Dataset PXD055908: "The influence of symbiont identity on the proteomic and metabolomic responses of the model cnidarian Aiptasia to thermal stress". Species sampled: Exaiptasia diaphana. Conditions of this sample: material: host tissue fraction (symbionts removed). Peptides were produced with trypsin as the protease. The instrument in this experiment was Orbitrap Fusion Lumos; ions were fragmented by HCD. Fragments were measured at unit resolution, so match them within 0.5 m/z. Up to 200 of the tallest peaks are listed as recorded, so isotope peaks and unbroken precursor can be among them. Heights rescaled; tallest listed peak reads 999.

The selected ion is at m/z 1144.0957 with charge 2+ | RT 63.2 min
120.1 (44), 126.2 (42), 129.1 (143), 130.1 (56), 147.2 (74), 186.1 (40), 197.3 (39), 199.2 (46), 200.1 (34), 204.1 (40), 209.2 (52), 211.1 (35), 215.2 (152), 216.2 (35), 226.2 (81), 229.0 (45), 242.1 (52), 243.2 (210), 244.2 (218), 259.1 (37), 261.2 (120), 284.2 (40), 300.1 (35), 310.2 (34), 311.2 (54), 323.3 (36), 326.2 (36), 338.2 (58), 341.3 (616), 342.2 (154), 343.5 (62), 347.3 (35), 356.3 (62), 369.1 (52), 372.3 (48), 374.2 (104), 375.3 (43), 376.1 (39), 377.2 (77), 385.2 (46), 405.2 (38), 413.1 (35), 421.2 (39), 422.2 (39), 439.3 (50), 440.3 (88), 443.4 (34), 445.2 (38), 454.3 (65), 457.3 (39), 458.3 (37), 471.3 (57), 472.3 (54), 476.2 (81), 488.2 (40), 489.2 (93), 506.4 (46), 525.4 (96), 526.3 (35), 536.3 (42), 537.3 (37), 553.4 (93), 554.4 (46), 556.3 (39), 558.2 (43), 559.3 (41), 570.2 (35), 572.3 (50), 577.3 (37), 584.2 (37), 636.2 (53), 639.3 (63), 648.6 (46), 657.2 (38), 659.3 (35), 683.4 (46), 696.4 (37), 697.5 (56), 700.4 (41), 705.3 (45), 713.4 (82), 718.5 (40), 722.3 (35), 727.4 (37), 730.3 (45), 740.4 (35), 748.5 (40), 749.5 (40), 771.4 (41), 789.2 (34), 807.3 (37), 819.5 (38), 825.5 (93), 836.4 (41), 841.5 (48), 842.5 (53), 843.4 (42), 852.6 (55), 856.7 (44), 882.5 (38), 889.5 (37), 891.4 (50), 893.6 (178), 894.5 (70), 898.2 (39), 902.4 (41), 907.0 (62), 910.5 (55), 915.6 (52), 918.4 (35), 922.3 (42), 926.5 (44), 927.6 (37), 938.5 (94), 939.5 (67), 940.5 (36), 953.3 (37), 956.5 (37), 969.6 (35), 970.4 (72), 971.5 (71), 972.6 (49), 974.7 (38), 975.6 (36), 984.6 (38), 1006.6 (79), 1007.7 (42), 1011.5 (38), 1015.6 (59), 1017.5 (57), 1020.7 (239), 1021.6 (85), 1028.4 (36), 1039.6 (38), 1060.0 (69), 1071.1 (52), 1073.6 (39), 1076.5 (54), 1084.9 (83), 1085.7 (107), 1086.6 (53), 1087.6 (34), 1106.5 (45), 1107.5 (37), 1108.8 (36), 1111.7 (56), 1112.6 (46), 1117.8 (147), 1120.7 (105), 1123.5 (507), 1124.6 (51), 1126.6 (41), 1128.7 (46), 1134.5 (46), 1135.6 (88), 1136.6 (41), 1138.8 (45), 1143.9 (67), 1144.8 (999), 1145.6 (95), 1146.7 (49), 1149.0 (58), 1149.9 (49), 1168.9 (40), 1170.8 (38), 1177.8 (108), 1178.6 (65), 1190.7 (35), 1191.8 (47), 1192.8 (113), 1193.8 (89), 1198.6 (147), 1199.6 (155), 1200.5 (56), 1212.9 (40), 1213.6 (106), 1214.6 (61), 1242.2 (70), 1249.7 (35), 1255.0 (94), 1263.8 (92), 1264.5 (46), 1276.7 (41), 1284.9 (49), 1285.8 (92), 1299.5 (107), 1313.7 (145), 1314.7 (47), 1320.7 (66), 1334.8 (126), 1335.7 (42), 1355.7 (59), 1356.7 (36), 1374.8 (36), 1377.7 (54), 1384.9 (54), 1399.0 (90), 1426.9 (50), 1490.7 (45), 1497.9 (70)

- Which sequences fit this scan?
  1. ELITPSGYAYGELPVGDAIPPK (0.99)

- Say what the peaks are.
  y1 at 147.2; a2 at 215.2; y2-18 or b2-17 at 226.2; b2 at 243.2; y2 at 244.2; y3-18 at 323.3; b3-18 at 338.2; y3 at 341.3; b3 at 356.3; b4-18 at 439.3; y4 at 454.3; b4 at 457.3; y5 at 525.4; b5-18 at 536.3; y7 at 697.5; y9 at 893.6; y9 iso1 at 894.5; y10 at 1006.6; y10 iso1 at 1007.7; y12 at 1192.8; y12 iso1 at 1193.8; y13 at 1355.7; y13 iso1 at 1356.7; y14 at 1426.9

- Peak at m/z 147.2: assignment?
  At m/z 147.2 the ion is y1, which denotes the last residue (K), charge 1+.

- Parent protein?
  peptidylprolyl isomerase (A0A913WZE8), residues 99 to 120.